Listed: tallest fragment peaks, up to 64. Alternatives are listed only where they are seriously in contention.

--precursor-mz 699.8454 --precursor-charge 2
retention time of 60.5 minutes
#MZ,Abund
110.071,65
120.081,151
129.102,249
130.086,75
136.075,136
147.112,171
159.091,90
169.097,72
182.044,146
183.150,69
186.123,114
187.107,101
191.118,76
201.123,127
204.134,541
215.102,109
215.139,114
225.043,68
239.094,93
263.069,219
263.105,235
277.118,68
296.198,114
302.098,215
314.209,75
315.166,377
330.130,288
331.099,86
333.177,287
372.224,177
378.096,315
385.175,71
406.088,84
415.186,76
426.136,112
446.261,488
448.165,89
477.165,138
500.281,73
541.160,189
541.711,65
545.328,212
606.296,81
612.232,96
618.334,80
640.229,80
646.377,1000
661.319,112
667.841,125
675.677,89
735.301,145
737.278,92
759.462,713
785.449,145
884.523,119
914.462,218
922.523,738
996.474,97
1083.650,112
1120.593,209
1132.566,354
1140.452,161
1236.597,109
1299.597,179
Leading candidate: VDDM[Oxidation]YITVIEGK
Est. probability: 99%
Modifications: oxidation on M4
Elemental formula: C61H99N13O22S
Precursor error: +1.0 ppm
Matched intensity: 66%
Bond coverage: 10 of 11
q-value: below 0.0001
Neutral mass: 1397.676 Da
Fragment annotation: 646.377 -> y6, 922.523 -> y8, 759.462 -> y7, 204.134 -> y2, 446.261 -> y4, 315.166 -> y3-H2O, 378.096 -> internal DDM[Oxidation], 330.130 -> b3, 333.177 -> y3, 129.102 -> y1-H2O, 263.069 -> internal DM[Oxidation], 545.328 -> y5, 1120.593 -> y10-CH4SO, 541.160 -> internal DDM[Oxidation]Y, 147.112 -> y1, 735.301 -> b6-H2O, 477.165 -> b4, 136.075 -> imm. Y, 201.123 -> internal TV, 667.841 -> prec-CH4SO++, 215.139 -> internal IT, 296.198 -> internal ITV-H2O, 186.123 -> y2-H2O, 426.136 -> internal DM[Oxidation]Y, 215.102 -> b2, 187.107 -> a2, 612.232 -> a5, 640.229 -> b5, 130.086 -> y1-NH3, 314.209 -> internal ITV

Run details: Biological source: Staphylococcus aureus. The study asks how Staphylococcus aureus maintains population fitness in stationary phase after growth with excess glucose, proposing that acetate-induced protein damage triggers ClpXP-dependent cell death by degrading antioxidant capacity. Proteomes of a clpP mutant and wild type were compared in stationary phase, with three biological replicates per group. The peptides come from proteins digested with trypsin. MS/MS acquired on Orbitrap Fusion Lumos.